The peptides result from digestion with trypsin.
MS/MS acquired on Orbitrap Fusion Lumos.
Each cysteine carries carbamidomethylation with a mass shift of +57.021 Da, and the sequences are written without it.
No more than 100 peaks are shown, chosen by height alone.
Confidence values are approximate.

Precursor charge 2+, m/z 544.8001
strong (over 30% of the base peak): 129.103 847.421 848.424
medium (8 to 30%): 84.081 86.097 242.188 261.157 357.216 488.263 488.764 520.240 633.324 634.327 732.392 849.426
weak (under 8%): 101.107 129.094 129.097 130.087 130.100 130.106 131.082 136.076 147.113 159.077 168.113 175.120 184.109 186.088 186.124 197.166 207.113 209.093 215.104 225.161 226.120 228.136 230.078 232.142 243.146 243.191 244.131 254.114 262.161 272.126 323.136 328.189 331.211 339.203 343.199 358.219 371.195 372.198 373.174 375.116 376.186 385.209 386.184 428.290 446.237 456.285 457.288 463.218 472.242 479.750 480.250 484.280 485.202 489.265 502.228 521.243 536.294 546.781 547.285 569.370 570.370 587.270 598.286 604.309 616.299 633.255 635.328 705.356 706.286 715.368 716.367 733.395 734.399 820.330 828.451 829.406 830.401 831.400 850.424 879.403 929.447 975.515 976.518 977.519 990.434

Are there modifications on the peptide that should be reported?
No reportable modification.

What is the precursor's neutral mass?
(m/z − 1.00728) × 2 = 1087.586 Da.

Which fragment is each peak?
- y1 +K, 147.113
- y2 +N, 261.157
- y3 +D, 376.186
- y4 +S, 463.218
- y5 +G, 520.240
- y6 +L, 633.324
- y7 +V, 732.392
- y8 +D, 847.421
- y9 +K, 975.515
- y9(2+), 488.263
- b2 +IK, 242.188
- b3 +D, 357.216
- b4 +V, 456.285
- b5 +L, 569.370
- b8 +GSD, 828.451
- y1-H2O, 129.103
- y1-NH3, 130.087
- y2-H2O, 243.146
- y2-NH3, 244.131
- y5-H2O, 502.228
- y6-NH3, 616.299
- y7-NH3, 715.368
- y8-H2O, 829.406
- y8-NH3, 830.401
- y9-NH3(2+), 479.750
- b2-NH3, 225.161
- b3-H2O, 339.203
- a4, 428.290
- parent-NH3(2+), 536.294
- internal DV, 215.104
- internal DN, 230.078
- internal DVL, 328.189
- internal KDV, 343.199
- internal LGSD, 373.174
- internal DVLG, 385.209
- Imm-K-NH3, 84.081
- Imm-L/I, 86.097
- Imm-K, 101.107
- y1-H2O iso1, 130.106
- b2 iso1, 243.191
- y2 iso1, 262.161
- b3 iso1, 358.219
- b4 iso1, 457.288
- y9-NH3(2+) iso1, 480.250
- y9(2+) iso1, 488.764
- y9(2+) iso2, 489.265
- y5 iso1, 521.243
- b5 iso1, 570.370
- y6 iso1, 634.327
- y6 iso2, 635.328
- y7-NH3 iso1, 716.367
- y7 iso1, 733.395
- y7 iso2, 734.399
- y8-NH3 iso1, 831.400
- y8 iso1, 848.424
- y8 iso2, 849.426
- y8 iso3, 850.424
- y9 iso1, 976.518
- y9 iso2, 977.519

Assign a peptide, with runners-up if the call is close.
IKDVLGSDNK
Confidence: confident, 99%
Close rivals: none

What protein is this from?
Fructose-1,6-bisphosphate aldolase, class II (fba, A0A2A6ECV4), residues 323 to 332.

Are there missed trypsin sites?
1; cleavage was missed after K2.

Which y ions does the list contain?
y1, y2, y3, y4, y5, y6, y7, y8 and y9.

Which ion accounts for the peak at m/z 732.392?
m/z 732.392 = y7; the last 7 residues (VLGSDNK), charge 1+.